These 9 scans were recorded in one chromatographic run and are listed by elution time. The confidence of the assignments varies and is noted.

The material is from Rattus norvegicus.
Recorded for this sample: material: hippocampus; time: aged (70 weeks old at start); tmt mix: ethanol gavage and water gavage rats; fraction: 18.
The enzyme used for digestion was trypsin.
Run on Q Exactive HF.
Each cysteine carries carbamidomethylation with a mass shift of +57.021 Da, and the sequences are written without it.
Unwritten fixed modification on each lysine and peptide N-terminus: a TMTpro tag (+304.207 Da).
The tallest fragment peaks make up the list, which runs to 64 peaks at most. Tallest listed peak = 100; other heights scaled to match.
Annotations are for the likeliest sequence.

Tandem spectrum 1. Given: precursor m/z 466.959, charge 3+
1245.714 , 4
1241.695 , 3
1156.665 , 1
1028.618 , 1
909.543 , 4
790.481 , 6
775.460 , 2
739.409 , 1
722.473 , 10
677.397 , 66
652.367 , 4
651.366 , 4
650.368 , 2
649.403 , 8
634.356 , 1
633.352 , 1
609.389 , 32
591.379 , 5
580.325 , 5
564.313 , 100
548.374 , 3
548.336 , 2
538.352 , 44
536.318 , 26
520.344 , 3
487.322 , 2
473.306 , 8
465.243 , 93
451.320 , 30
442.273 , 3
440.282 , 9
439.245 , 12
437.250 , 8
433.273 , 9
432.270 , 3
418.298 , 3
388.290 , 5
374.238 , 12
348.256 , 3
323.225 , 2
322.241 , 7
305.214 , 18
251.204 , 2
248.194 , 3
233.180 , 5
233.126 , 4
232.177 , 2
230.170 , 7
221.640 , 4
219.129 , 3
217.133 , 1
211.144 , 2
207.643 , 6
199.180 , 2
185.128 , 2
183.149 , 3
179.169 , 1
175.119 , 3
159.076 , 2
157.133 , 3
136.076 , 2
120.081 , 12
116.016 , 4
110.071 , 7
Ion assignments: {"451.320": "y1 +K", "538.352": "y2 +S", "609.389": "y3 +A", "722.473": "y4 +L", "465.243": "b1 +C", "564.313": "b2 +V", "677.397": "b3 +L", "790.481": "b4 +L", "520.344": "y2-H2O", "591.379": "y3-H2O", "437.250": "a1", "536.318": "a2", "649.403": "a3", "157.133": "int. LA-CO", "159.076": "int. AS", "185.128": "int. LA", "305.214": "tag ion"}
Best match: CVLLASK [99%]
Elemental formula: C50[13C]14H113N11[15N]4O16S
Calculated mass: 1397.8562 Da
Bonds covered: 6 of 6
Termini: one end was not made by the enzyme

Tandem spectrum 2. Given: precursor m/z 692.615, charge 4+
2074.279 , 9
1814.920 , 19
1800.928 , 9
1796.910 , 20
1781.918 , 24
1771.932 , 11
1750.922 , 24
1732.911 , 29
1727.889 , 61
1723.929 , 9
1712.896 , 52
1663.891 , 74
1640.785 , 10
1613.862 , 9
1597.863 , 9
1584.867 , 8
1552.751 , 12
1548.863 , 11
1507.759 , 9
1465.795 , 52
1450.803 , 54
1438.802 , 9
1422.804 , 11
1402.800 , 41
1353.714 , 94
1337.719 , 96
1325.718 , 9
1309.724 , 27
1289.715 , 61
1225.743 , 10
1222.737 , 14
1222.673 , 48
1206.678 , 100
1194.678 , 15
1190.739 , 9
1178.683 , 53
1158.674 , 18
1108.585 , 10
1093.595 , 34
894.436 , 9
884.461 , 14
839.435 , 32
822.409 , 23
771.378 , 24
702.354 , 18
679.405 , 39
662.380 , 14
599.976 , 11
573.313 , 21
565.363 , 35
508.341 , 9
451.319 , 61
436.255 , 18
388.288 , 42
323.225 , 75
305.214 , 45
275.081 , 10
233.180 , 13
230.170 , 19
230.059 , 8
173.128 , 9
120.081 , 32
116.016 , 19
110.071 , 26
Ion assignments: {"451.319": "y1 +K", "565.363": "y2 +N", "679.405": "y3 +N", "839.435": "y4 +C", "436.255": "b1 +M", "573.313": "b2 +H", "702.354": "b3 +E", "662.380": "y3-NH3", "822.409": "y4-NH3", "771.378": "b4-H2O", "110.071": "Imm-H", "120.081": "Imm-F", "305.214": "tag ion"}
Best match: MHESMKLFDSICNNK via the M+1 peak [90%]
Elemental formula: C101[13C]21H199N25[15N]6O34S3
Calculated mass: 2765.4484 Da
Bonds covered: 7 of 14

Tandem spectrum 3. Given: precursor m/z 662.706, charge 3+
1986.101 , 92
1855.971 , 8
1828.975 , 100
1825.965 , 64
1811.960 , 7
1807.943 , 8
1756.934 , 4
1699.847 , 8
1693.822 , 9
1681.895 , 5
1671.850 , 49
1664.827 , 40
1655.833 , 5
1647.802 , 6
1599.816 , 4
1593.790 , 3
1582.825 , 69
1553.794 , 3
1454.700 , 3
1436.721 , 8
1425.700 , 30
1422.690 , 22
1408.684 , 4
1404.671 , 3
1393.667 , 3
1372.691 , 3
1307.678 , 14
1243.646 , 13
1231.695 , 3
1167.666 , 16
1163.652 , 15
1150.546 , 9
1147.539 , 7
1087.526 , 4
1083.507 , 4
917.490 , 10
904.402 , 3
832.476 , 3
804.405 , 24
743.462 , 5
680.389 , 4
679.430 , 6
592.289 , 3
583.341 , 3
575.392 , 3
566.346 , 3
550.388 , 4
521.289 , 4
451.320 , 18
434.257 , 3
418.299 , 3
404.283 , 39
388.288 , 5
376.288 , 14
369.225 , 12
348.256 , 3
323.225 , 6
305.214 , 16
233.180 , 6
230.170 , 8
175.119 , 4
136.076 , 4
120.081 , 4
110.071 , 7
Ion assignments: {"451.320": "y1 +K", "550.388": "y2 +V", "679.430": "y3 +E", "1243.646": "y8", "1372.691": "y9 +E", "1582.825": "y11 +PL", "404.283": "b1 +V", "743.462": "b4 +PLE", "1307.678": "b9", "1436.721": "b10 +E", "376.288": "a1", "1986.101": "precursor", "305.214": "tag ion"}
Best match: VPLEVQEADEVK plus a sodium ion in place of a proton (+21.982 Da), site not determined [90%]

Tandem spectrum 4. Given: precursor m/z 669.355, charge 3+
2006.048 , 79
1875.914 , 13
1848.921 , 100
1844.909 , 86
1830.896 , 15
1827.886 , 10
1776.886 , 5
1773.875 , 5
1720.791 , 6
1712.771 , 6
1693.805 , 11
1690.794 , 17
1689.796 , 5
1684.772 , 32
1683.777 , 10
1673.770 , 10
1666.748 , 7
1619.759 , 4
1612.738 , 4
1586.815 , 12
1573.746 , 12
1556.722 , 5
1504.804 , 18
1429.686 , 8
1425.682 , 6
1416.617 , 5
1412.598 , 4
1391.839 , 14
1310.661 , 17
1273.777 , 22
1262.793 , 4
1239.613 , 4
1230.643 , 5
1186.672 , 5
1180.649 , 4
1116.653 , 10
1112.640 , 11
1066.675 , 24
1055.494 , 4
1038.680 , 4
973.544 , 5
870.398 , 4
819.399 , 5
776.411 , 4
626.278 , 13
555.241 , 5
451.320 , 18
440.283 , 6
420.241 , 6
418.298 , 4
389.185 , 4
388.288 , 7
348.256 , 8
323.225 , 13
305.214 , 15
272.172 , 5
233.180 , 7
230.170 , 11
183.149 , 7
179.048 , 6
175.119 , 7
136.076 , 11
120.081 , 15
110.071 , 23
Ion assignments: {"451.320": "y1 +K", "1230.643": "y8", "1586.815": "y11 +NLE", "420.241": "b1 +D", "776.411": "b4 +NLE", "1055.494": "b6 +QE[+21.9819]", "1239.613": "b8 +IA", "1310.661": "b9 +A", "2006.048": "precursor", "305.214": "tag ion"}
Best match: DNLEQEIAAMNK with a sodium ion in place of a proton (+21.982 Da); the site is not settled [40%]

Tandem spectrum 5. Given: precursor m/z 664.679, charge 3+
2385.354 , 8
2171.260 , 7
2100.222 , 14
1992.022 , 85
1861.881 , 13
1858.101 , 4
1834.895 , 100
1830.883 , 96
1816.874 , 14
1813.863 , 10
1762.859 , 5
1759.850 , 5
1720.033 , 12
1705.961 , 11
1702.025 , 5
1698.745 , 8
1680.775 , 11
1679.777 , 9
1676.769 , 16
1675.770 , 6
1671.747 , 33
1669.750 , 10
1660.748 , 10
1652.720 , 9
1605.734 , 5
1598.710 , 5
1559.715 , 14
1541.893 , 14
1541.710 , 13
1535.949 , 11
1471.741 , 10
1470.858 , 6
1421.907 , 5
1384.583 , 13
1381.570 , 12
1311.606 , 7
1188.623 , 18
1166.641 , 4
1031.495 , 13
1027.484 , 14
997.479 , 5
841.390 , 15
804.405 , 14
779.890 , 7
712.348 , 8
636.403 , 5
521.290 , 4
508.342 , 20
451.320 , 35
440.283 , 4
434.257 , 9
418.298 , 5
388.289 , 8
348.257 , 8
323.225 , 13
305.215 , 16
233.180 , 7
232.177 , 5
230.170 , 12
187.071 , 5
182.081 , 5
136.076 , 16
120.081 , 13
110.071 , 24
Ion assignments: no assignments
Best match: not identified

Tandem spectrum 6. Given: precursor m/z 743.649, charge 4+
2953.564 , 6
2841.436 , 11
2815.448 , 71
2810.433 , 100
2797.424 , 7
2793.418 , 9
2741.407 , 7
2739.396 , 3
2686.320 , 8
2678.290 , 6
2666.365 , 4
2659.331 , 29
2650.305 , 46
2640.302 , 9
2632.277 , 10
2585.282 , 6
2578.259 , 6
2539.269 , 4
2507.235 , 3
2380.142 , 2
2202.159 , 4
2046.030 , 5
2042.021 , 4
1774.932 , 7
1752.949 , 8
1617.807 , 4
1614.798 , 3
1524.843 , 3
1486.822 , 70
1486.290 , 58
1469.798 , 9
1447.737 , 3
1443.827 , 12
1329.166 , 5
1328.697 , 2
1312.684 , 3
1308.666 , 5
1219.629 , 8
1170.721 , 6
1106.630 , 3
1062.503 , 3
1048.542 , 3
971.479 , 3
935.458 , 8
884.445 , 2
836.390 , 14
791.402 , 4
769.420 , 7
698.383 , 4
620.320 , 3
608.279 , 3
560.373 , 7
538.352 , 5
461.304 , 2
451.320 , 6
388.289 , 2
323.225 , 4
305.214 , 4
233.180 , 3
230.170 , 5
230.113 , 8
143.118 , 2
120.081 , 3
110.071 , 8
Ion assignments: {"451.320": "y1 +K", "538.352": "y2 +S", "698.383": "y3 +C", "769.420": "y4 +A", "884.445": "y5 +D", "971.479": "y6 +S", "1447.737": "y10", "620.320": "b3 +GEE", "1524.843": "b8", "1774.932": "b10 +ID[+21.9819]", "1486.290": "precursor 2+", "305.214": "tag ion"}
Best match: GEEITKEEIDILSDACSK with a sodium ion in place of a proton (+21.982 Da); the site is not settled [40%]

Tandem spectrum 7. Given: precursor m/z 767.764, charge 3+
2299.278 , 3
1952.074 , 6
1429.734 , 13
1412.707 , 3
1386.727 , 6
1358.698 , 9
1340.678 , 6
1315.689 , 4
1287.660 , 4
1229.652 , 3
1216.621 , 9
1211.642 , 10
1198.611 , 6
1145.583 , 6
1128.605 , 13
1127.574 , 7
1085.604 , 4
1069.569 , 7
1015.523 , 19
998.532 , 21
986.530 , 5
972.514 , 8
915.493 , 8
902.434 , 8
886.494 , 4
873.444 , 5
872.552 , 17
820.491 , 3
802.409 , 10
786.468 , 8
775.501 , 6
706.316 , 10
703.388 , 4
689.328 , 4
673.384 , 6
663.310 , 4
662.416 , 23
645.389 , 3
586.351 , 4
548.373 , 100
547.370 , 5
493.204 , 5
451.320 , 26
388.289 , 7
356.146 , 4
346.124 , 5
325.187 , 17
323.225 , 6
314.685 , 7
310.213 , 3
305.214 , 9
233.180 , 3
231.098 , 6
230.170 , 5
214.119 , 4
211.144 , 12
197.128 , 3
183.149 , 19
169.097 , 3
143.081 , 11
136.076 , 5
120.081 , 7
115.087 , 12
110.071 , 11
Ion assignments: {"451.320": "y1 +K", "802.409": "y4 +AE[+21.9819]E", "873.444": "y5 +A", "1229.652": "y8 +REA", "1358.698": "y9 +E", "1211.642": "y8-H2O", "1340.678": "y9-H2O", "305.214": "tag ion"}
Best match: IRQLQEREAAAEEK + a sodium ion in place of a proton (+21.982 Da) (site open) [40%]

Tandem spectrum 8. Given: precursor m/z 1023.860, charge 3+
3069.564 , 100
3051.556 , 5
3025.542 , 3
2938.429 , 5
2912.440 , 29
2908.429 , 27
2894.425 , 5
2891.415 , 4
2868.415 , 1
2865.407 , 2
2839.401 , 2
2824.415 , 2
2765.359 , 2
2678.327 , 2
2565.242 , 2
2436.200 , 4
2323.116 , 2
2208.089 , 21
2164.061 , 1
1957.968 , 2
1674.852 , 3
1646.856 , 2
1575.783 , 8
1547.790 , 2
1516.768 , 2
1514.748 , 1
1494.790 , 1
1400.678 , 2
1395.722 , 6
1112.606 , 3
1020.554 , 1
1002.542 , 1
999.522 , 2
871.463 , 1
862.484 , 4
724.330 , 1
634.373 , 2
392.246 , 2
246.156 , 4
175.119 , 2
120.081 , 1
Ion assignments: {"175.119": "y1 +R", "246.156": "y2 +A", "871.463": "y9", "999.522": "y11 +GA", "1112.606": "y12 +L", "1395.722": "y15 +PGE", "1494.790": "y16 +V", "2208.089": "y23", "2323.116": "y24 +D", "2436.200": "y25 +L", "2565.242": "y26 +E", "2678.327": "y27 +I", "392.246": "b1 +S", "634.373": "b3 +IE", "862.484": "b5 +LD", "1020.554": "b7 +GT", "1575.783": "b12", "1674.852": "b13 +V", "1957.968": "b16 +PGE", "2824.415": "b26", "1002.542": "b7-H2O", "1547.790": "a12", "1646.856": "a13", "3069.564": "precursor", "120.081": "Imm-F"}
Best match: SIELDGTFVGTEVPGELGALGTGPAEAR, carrying a sodium ion in place of a proton (+21.982 Da) at an undetermined site [40%]

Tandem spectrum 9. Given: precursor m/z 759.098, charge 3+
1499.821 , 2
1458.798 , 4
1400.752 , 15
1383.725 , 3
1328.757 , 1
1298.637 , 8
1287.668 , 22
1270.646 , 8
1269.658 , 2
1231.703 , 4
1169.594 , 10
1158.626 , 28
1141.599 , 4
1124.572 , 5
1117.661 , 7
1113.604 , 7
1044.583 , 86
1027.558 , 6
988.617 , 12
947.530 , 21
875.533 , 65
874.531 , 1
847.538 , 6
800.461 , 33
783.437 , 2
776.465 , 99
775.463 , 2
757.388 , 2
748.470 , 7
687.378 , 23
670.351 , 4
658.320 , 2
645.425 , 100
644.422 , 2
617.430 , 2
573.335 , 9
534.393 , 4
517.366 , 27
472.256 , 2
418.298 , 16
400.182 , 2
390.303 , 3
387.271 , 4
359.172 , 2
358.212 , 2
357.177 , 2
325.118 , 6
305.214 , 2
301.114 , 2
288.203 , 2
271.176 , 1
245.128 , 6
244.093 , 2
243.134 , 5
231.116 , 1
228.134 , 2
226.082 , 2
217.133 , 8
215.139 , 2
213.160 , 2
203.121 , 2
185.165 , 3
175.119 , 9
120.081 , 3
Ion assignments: {"175.119": "y1 +R", "288.203": "y2 +I", "387.271": "y3 +V", "573.335": "y5 +GE", "687.378": "y6 +N", "800.461": "y7 +L", "947.530": "y8 +F", "1044.583": "y9 +P", "1158.626": "y10 +N", "1287.668": "y11 +E", "1400.752": "y12 +I", "1499.821": "y13 +V", "418.298": "b1 +L", "517.366": "b2 +V", "645.425": "b3 +Q", "776.465": "b4 +M", "875.533": "b5 +V", "988.617": "b6 +I", "1117.661": "b7 +E", "1231.703": "b8 +N", "1328.757": "b9 +P", "271.176": "y2-NH3", "670.351": "y6-NH3", "783.437": "y7-NH3", "1027.558": "y9-NH3", "1141.599": "y10-NH3", "1269.658": "y11-H2O", "1270.646": "y11-NH3", "1383.725": "y12-NH3", "1458.798": "b10-NH3", "390.303": "a1", "617.430": "a3", "748.470": "a4", "847.538": "a5", "185.165": "int. VI-CO", "203.121": "int. MV-CO", "213.160": "int. VI", "215.139": "int. IE-CO", "217.133": "int. PF-CO", "226.082": "int. EN-H2O", "228.134": "int. VQ", "231.116": "int. MV", "243.134": "int. IE", "244.093": "int. EN", "245.128": "int. PF", "301.114": "int. NGE", "357.177": "int. IEN", "358.212": "int. PFL", "359.172": "int. VQM", "400.182": "int. NGEV", "472.256": "int. QMVI", "658.320": "int. PFLNGE", "120.081": "Imm-F", "305.214": "tag ion"}
Best match: LVQMVIENPFLNGEVIR [99%]
Elemental formula: C97[13C]7H172N24[15N]2O28S
Calculated mass: 2274.2731 Da
Bonds covered: 15 of 16
Termini: one end was not made by the enzyme